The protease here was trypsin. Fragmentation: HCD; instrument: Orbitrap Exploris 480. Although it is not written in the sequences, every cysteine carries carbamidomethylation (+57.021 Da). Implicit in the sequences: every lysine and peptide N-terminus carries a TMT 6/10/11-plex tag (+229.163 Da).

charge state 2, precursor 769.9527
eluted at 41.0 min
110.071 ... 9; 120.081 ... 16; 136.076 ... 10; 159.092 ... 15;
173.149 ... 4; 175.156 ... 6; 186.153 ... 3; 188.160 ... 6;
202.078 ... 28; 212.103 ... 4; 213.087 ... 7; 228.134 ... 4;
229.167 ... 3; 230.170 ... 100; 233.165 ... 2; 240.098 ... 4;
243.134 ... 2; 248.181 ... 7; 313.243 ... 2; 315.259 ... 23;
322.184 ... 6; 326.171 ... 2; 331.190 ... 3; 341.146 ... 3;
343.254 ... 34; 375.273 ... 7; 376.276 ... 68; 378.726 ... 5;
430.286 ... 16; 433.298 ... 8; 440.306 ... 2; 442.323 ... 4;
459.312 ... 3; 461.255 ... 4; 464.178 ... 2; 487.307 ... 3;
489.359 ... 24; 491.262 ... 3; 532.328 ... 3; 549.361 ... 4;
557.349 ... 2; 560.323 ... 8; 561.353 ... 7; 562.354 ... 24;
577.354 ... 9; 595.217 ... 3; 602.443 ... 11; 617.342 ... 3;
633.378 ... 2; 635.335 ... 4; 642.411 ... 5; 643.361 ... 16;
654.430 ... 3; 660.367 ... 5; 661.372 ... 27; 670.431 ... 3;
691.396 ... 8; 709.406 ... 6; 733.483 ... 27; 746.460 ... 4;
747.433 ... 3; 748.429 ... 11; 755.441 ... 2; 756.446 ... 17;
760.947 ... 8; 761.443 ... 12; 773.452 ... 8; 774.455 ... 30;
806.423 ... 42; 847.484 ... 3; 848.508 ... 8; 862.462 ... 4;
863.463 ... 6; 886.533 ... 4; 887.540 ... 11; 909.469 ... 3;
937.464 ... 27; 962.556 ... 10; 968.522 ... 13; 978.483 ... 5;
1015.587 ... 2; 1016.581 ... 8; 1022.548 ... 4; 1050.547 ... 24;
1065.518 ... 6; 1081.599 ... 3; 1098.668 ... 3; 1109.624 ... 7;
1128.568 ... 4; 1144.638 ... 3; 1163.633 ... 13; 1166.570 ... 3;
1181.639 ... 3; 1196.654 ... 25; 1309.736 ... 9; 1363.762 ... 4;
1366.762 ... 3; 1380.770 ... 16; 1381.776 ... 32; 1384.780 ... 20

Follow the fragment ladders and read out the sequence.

The 2+ precursor at m/z 769.9527 corresponds to a neutral mass of 1537.891 Da.

y series, read from the C-terminus, beginning at water plus a proton (19.018):
y1 376.276: +357.258 = K(+229.16)
y2 489.359: +113.083 = L/I
y3 602.443: +113.084 = L/I
y4 733.483: +131.040 = M
y5 848.508: +115.025 = D
y6 962.556: +114.048 = N
y7 1109.624: +147.068 = F
y8 1196.654: +87.030 = S
From the end of the y ladder to the whole peptide (MH+): 342.24 = L/I with the terminal +229.16

Reading the b ions from the N-terminus, with a proton (1.007) as the start:
b1 343.254: +342.247 = L/I with the terminal +229.16
b2 430.286: +87.032 = S
b3 577.354: +147.068 = F
b4 691.396: +114.042 = N
b5 806.423: +115.027 = D
b6 937.464: +131.041 = M
b7 1050.547: +113.083 = L/I
b8 1163.633: +113.086 = L/I
Last b -> MH+ - H2O (whole peptide): 357.25 = K(+229.16)

ISFNDMIIK, calculated mass 1537.894 Da, is the peptide that was matched. Caveat: nothing in these steps tells L from I.

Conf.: 99%
Assignments: 120.081 (imm F) | 230.170 (whole tag) | 315.259 (a1+) | 343.254 (b1+) | 376.276 (y1+) | 430.286 (b2+) | 464.178 (internal SFND) | 489.359 (y2+) | 549.361 (a3+) | 577.354 (b3+) | 602.443 (y3+) | 691.396 (b4+) | 733.483 (y4+) | 760.947 (precursor-H2O++) | 761.443 (precursor-NH3++) | 806.423 (b5+) | 848.508 (y5+) | 909.469 (a6+) | 937.464 (b6+) | 962.556 (y6+) | 1022.548 (a7+) | 1050.547 (b7+) | 1109.624 (y7+) | 1163.633 (b8+) | 1196.654 (y8+)
Another precursor seems to contribute: GSSVTLIEQTSDDWWK, 3+, precursor 770.74. Ions: 461.255 (b3+) | 560.323 (b4+) | 562.354 (y2+) | 661.372 (b5+) | 748.429 (y3+) | 774.455 (b6+) | 863.463 (y4+) | 887.540 (b7+) | 978.483 (y5+) | 1016.581 (b8+) | 1065.518 (y6+) | 1144.638 (b9+) | 1166.570 (y7+)